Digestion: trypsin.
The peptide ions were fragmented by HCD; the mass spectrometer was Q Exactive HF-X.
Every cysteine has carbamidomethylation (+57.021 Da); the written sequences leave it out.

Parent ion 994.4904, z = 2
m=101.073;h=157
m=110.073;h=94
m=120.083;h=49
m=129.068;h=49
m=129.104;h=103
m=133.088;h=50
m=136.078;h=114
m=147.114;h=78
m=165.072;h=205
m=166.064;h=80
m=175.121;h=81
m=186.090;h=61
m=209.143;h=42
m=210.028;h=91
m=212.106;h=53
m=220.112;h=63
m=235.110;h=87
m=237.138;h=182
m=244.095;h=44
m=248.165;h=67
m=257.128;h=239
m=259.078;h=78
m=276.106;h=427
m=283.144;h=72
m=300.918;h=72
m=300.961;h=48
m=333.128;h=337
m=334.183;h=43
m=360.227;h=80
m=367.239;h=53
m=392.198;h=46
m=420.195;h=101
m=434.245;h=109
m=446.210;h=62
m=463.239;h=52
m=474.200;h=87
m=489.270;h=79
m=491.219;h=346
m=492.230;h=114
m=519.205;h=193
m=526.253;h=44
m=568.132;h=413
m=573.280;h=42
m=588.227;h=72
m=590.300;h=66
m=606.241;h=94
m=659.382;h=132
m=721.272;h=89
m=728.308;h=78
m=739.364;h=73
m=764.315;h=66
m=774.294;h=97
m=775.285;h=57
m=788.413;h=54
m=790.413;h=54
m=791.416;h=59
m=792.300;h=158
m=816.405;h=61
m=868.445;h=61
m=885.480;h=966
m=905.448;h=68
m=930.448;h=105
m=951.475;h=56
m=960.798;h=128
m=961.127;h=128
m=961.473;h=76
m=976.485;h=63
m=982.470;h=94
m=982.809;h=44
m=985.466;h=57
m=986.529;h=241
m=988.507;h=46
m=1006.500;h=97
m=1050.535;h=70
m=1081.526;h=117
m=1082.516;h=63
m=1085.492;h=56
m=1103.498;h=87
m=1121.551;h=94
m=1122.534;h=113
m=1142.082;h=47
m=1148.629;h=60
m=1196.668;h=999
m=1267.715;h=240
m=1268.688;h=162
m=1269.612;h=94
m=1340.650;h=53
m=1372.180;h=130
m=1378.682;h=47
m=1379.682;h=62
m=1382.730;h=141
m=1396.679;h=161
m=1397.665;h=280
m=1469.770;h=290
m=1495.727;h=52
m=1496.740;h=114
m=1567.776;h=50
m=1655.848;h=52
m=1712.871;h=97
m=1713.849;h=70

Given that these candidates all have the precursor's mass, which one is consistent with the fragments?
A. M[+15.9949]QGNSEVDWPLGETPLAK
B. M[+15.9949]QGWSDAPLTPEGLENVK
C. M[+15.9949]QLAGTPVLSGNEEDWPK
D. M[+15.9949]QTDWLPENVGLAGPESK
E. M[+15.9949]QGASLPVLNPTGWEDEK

Option: B; peptide: M[+15.9949]QGWSDAPLTPEGLENVK. Matched b and y ions: 5 for A, 18 for B, 3 for C, 3 for D and 5 for E.

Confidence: very strong
Assigned peaks: 101.07 -> imm(Q); 129.10 -> y1-H2O; 147.11 -> y1; 186.09 -> internal-QG; 212.11 -> b2-CH4SO; 244.10 -> internal-EN; 259.08 -> b2-NH3; 276.11 -> b2; 333.13 -> b3; 360.23 -> y3; 489.27 -> y4; 519.21 -> b4; 588.23 -> b5-H2O; 606.24 -> b5; 659.38 -> y6; 721.27 -> b6; 728.31 -> b7-CH4SO; 764.32 -> a7; 774.29 -> b7-H2O; 775.29 -> b7-NH3; 792.30 -> b7; 868.45 -> y8-NH3; 885.48 -> y8; 986.53 -> y9; 1085.49 -> b10-H2O; 1103.50 -> b10; 1196.67 -> y11; 1267.72 -> y12; 1382.73 -> y13; 1469.77 -> y14; 1655.85 -> y15; 1712.87 -> y16